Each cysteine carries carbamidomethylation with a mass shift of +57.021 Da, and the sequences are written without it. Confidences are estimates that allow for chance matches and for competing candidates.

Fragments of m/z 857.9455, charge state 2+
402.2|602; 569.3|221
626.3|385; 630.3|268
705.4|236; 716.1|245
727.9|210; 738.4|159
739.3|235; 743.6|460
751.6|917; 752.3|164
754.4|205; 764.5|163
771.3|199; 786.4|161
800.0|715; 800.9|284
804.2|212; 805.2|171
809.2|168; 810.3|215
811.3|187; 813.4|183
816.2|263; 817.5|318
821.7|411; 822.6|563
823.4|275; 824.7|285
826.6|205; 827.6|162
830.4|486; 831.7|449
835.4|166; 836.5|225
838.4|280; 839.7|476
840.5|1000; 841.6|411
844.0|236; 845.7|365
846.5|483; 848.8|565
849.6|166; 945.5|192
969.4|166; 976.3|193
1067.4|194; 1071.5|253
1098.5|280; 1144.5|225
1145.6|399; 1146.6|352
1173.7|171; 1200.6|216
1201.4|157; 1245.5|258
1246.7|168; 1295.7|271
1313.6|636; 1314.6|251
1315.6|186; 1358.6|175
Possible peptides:
* SGVILFEETLYQSTK - high
Mods: none
Calculated monoisotopic mass: 1713.8825 Da
Precursor mass error: -3.5 ppm
Bonds covered: 7 of 14
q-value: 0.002
Annotated peaks: y5 626.3, y6 739.3, y7 840.5, y8 969.4, y9 1098.5, y10 1245.5, y11 1358.6, b9 976.3, b10-H2O 1071.5, precursor-H2O++ 848.8, y7 M+1 841.6, y10 M+1 1246.7

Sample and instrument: Only two runs are present: one labelled as a control and one labelled 'PDSSalt', probably a salt treatment or a different sample type. Proteolysis: trypsin. Ions fragmented via CID. Fragment masses are of low resolution, good to about 0.5 m/z.